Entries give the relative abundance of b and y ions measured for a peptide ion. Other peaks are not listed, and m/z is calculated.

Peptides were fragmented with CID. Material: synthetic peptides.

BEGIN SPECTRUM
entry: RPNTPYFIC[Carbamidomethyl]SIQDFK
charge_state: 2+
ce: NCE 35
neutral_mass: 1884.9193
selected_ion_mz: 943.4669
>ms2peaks
{294.181, 13} "y(2)"; {409.208, 13} "y(3)"; {438.722, 6} "b(7)(2+)"; {469.252, 2} "b(4)"; {505.752, 9} "y(8)(2+)"
{537.267, 11} "y(4)"; {566.305, 4} "b(5)"; {618.795, 4} "b(10)(2+)"; {650.351, 13} "y(5)"; {660.818, 4} "y(10)(2+)"
{675.337, 4} "b(11)(2+)"; {709.345, 9} "y(11)(2+)"; {729.368, 15} "b(6)"; {737.383, 19} "y(6)"; {739.366, 15} "b(12)(2+)"
{796.880, 34} "b(13)(2+)"; {816.890, 17} "y(13)(2+)"; {865.416, 2} "y(14)(2+)"; {870.414, 15} "b(14)(2+)"; {876.436, 47} "b(7)"
{897.413, 60} "y(7)"; {989.520, 64} "b(8)"; {1010.498, 19} "y(8)"; {1149.551, 23} "b(9)"; {1157.566, 9} "y(9)"
{1236.583, 32} "b(10)"; {1349.667, 43} "b(11)"; {1417.682, 19} "y(11)"; {1477.726, 45} "b(12)"; {1518.730, 9} "y(12)"
{1592.753, 100} "b(13)"; {1632.773, 13} "y(13)"; {1729.825, 6} "y(14)"; {1739.821, 13} "b(14)"
END SPECTRUM

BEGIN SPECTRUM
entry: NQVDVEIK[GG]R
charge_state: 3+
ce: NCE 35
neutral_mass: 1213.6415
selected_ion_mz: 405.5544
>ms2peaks
{175.119, 25} "y(1)"; {209.132, 8} "y(2)(2+)"; {243.109, 33} "b(2)"; {265.674, 20} "y(3)(2+)"; {330.195, 7} "y(4)(2+)"
{342.177, 9} "b(3)"; {379.730, 39} "y(5)(2+)"; {417.257, 32} "y(2)"; {437.243, 30} "y(6)(2+)"; {457.204, 23} "b(4)"
{486.777, 100} "y(7)(2+)"; {520.772, 5} "b(8)(2+)"; {530.341, 31} "y(3)"; {550.807, 44} "y(8)(2+)"; {556.273, 21} "b(5)"
{659.383, 10} "y(4)"; {685.315, 15} "b(6)"; {758.452, 3} "y(5)"; {798.399, 3} "b(7)"; {873.479, 1} "y(6)"
END SPECTRUM

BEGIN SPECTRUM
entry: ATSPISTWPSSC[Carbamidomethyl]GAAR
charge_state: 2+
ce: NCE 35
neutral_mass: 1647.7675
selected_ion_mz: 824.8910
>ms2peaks
{374.215, 2} "y(4)"; {470.261, 5} "b(5)"; {534.245, 3} "y(5)"; {557.293, 2} "b(6)"; {621.277, 3} "y(6)"
{658.341, 5} "b(7)"; {695.333, 59} "y(13)(2+)"; {708.309, 4} "y(7)"; {738.849, 30} "y(14)(2+)"; {789.372, 2} "y(15)(2+)"
{805.362, 100} "y(8)"; {844.420, 12} "b(8)"; {991.441, 34} "y(9)"; {1028.505, 1} "b(10)"; {1092.489, 14} "y(10)"
{1179.521, 23} "y(11)"; {1275.567, 1} "b(12)"; {1292.605, 1} "y(12)"; {1389.658, 2} "y(13)"; {1403.626, 1} "b(14)"
{1474.663, 2} "b(15)"
END SPECTRUM

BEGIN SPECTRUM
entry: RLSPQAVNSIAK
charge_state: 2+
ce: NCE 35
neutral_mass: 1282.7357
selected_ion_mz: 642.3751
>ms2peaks
{218.150, 37} "y(2)"; {270.192, 9} "b(2)"; {327.190, 20} "b(6)(2+)"; {331.234, 11} "y(3)"; {357.224, 18} "b(3)"
{376.724, 18} "b(7)(2+)"; {418.266, 18} "y(4)"; {433.746, 6} "b(8)(2+)"; {454.277, 2} "b(4)"; {464.267, 3} "y(9)(2+)"
{477.262, 93} "b(9)(2+)"; {507.783, 1} "y(10)(2+)"; {532.309, 29} "y(5)"; {533.804, 10} "b(10)(2+)"; {564.325, 1} "y(11)(2+)"
{569.322, 8} "b(11)(2+)"; {582.336, 39} "b(5)"; {631.377, 13} "y(6)"; {653.373, 66} "b(6)"; {702.414, 10} "y(7)"
{752.441, 96} "b(7)"; {866.484, 37} "b(8)"; {927.526, 14} "y(9)"; {953.516, 71} "b(9)"; {1014.558, 6} "y(10)"
{1066.600, 100} "b(10)"; {1127.642, 7} "y(11)"; {1137.637, 89} "b(11)"
END SPECTRUM

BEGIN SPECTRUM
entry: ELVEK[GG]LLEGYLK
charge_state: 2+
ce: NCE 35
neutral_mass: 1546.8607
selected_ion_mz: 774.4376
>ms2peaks
{243.134, 7} "b(2)"; {260.197, 27} "y(2)"; {342.202, 3} "b(3)"; {423.260, 17} "y(3)"; {470.279, 2} "b(7)(2+)"
{471.245, 17} "b(4)"; {480.282, 100} "y(4)"; {539.319, 10} "y(8)(2+)"; {603.840, 32} "y(9)(2+)"; {609.324, 83} "y(5)"
{644.843, 5} "b(10)(2+)"; {653.374, 99} "y(10)(2+)"; {701.385, 2} "b(11)(2+)"; {709.916, 10} "y(11)(2+)"; {713.383, 16} "b(5)"
{722.408, 69} "y(6)"; {826.467, 21} "b(6)"; {835.492, 63} "y(7)"; {939.551, 36} "b(7)"; {1068.594, 51} "b(8)"
{1077.630, 36} "y(8)"; {1125.615, 12} "b(9)"; {1206.673, 36} "y(9)"; {1288.678, 32} "b(10)"; {1305.741, 9} "y(10)"
{1401.762, 43} "b(11)"
END SPECTRUM

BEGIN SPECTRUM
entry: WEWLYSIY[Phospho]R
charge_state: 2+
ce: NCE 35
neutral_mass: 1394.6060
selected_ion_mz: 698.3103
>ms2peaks
{316.129, 30} "b(2)"; {418.149, 18} "y(2)"; {502.208, 29} "b(3)"; {531.233, 15} "y(3)"; {540.749, 16} "y(7)(2+)"
{615.293, 33} "b(4)"; {618.265, 81} "y(4)"; {778.356, 25} "b(5)"; {781.328, 90} "y(5)"; {865.388, 4} "b(6)"
{894.412, 45} "y(6)"; {978.472, 3} "b(7)"; {1080.491, 100} "y(7)"; {1209.534, 3} "y(8)"; {1221.502, 2} "b(8)"
END SPECTRUM

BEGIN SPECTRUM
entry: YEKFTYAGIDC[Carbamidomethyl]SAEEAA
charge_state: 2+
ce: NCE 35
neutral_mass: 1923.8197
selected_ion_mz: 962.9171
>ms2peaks
{290.135, 2} "y(3)"; {419.177, 2} "y(4)"; {421.208, 9} "b(3)"; {490.214, 2} "y(5)"; {568.277, 10} "b(4)"
{577.246, 8} "y(6)"; {669.324, 17} "b(5)"; {674.798, 4} "b(11)(2+)"; {737.277, 35} "y(7)"; {816.864, 15} "y(15)(2+)"
{818.353, 8} "b(14)(2+)"; {832.388, 60} "b(6)"; {852.304, 40} "y(8)"; {882.875, 9} "b(15)(2+)"; {903.425, 60} "b(7)"
{918.393, 53} "b(16)(2+)"; {1022.410, 26} "y(10)"; {1073.530, 100} "b(9)"; {1093.447, 58} "y(11)"; {1188.557, 30} "b(10)"
{1256.510, 25} "y(12)"; {1348.588, 3} "b(11)"; {1357.558, 5} "y(13)"; {1435.620, 4} "b(12)"; {1504.626, 2} "y(14)"
{1506.657, 9} "b(13)"; {1632.721, 6} "y(15)"; {1635.700, 12} "b(14)"
END SPECTRUM

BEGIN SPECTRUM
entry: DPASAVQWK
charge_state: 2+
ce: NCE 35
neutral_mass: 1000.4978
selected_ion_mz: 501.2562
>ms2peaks
{147.113, 10} "y(1)"; {213.087, 17} "b(2)"; {284.124, 44} "b(3)"; {316.182, 3} "y(5)(2+)"; {333.192, 20} "y(2)"
{359.698, 3} "y(6)(2+)"; {371.156, 32} "b(4)"; {395.216, 15} "y(7)(2+)"; {442.193, 15} "b(5)"; {443.743, 69} "y(8)(2+)"
{461.251, 37} "y(3)"; {541.262, 27} "b(6)"; {560.319, 58} "y(4)"; {631.356, 68} "y(5)"; {669.320, 34} "b(7)"
{718.388, 100} "y(6)"; {789.425, 39} "y(7)"; {855.400, 17} "b(8)"
END SPECTRUM

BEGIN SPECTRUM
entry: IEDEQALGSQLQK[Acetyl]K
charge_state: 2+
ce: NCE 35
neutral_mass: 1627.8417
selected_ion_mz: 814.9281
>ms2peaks
{317.218, 11} "y(2)"; {358.161, 3} "b(3)"; {445.277, 8} "y(3)"; {487.203, 4} "b(4)"; {558.361, 15} "y(4)"
{571.830, 1} "y(10)(2+)"; {615.262, 9} "b(5)"; {636.351, 1} "y(11)(2+)"; {686.299, 29} "b(6)"; {693.865, 8} "y(12)(2+)"
{741.875, 2} "b(13)(2+)"; {758.386, 2} "y(13)(2+)"; {773.452, 22} "y(6)"; {799.383, 37} "b(7)"; {830.473, 100} "y(7)"
{856.405, 7} "b(8)"; {943.557, 40} "y(8)"; {1014.594, 27} "y(9)"; {1071.495, 9} "b(10)"; {1142.653, 10} "y(10)"
{1184.579, 13} "b(11)"; {1271.695, 3} "y(11)"; {1312.638, 12} "b(12)"; {1386.722, 5} "y(12)"; {1482.743, 16} "b(13)"
END SPECTRUM

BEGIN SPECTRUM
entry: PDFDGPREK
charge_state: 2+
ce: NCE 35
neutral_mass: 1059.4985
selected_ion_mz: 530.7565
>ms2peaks
{213.087, 22} "b(2)"; {276.155, 2} "y(2)"; {293.669, 7} "y(5)(2+)"; {351.182, 1} "y(6)(2+)"; {360.155, 8} "b(3)"
{393.182, 1} "b(7)(2+)"; {424.717, 79} "y(7)(2+)"; {457.704, 7} "b(8)(2+)"; {475.182, 81} "b(4)"; {482.230, 16} "y(8)(2+)"
{586.331, 100} "y(5)"; {701.358, 18} "y(6)"; {785.358, 6} "b(7)"; {848.426, 34} "y(7)"; {914.400, 7} "b(8)"
{963.453, 8} "y(8)"
END SPECTRUM

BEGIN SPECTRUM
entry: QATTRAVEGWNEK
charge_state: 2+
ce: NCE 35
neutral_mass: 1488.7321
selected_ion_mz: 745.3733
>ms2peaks
{276.155, 3} "y(2)"; {301.151, 1} "b(3)"; {315.172, 2} "b(6)(2+)"; {390.198, 4} "y(3)"; {429.227, 2} "b(8)(2+)"
{431.209, 3} "y(7)(2+)"; {457.738, 1} "b(9)(2+)"; {466.727, 9} "y(8)(2+)"; {544.778, 1} "y(9)(2+)"; {550.778, 3} "b(10)(2+)"
{558.299, 3} "b(5)"; {576.278, 3} "y(4)"; {595.302, 3} "y(10)(2+)"; {607.799, 3} "b(11)(2+)"; {629.337, 4} "b(6)"
{633.299, 24} "y(5)"; {645.826, 4} "y(11)(2+)"; {672.321, 8} "b(12)(2+)"; {681.344, 15} "y(12)(2+)"; {728.405, 100} "b(7)"
{762.342, 7} "y(6)"; {857.448, 23} "b(8)"; {861.410, 3} "y(7)"; {914.469, 3} "b(9)"; {932.447, 5} "y(8)"
{1088.548, 2} "y(9)"; {1100.548, 10} "b(10)"; {1189.596, 1} "y(10)"; {1214.591, 6} "b(11)"; {1343.634, 9} "b(12)"
END SPECTRUM

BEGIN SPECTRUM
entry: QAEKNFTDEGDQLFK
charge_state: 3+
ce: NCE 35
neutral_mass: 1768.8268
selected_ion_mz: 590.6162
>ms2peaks
{294.181, 29} "y(2)"; {354.190, 3} "y(6)(2+)"; {407.265, 12} "y(3)"; {410.203, 9} "b(7)(2+)"; {418.711, 6} "y(7)(2+)"
{467.717, 12} "b(8)(2+)"; {476.225, 24} "y(8)(2+)"; {526.748, 18} "y(9)(2+)"; {532.238, 12} "b(9)(2+)"; {535.324, 41} "y(4)"
{560.749, 9} "b(10)(2+)"; {571.283, 9} "b(5)"; {600.283, 9} "y(10)(2+)"; {618.262, 6} "b(11)(2+)"; {650.351, 18} "y(5)"
{657.304, 9} "y(11)(2+)"; {682.292, 6} "b(12)(2+)"; {707.372, 100} "y(6)"; {718.352, 3} "b(6)"; {721.352, 24} "y(12)(2+)"
{738.834, 9} "b(13)(2+)"; {785.873, 32} "y(13)(2+)"; {812.368, 15} "b(14)(2+)"; {819.400, 9} "b(7)"; {821.391, 6} "y(14)(2+)"
{836.415, 50} "y(7)"; {934.427, 6} "b(8)"; {951.442, 62} "y(8)"; {1052.490, 12} "y(9)"
END SPECTRUM